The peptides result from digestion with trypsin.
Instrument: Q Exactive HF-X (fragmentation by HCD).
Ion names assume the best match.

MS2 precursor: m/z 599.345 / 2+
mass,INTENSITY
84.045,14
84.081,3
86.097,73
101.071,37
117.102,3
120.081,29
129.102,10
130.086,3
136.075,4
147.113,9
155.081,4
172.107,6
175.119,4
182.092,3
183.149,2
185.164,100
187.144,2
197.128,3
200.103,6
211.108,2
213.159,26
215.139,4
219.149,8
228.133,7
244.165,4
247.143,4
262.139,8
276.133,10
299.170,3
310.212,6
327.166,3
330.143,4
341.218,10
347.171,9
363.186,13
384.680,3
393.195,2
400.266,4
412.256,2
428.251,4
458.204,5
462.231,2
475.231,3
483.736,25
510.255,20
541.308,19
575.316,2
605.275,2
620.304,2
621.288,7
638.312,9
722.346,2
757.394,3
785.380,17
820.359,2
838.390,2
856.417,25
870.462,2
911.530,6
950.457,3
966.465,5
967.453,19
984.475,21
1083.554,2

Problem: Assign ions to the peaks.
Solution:
86.097: L/I immonium
541.308: y5
310.212: b3-H2O
215.139: b2
175.119: y1
197.128: b2-H2O
187.144: a2
870.462: y8

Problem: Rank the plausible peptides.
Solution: LTLLTDPPTAR - 99%
Probably mixed in: LVQAFQFTDK [z=2] - y1 147.113, b2 213.159, y2 262.139, b3 341.218, y3 363.186, b4 412.256, y4 510.255, y5 638.312, y6 785.380, y7 856.417, y8 984.475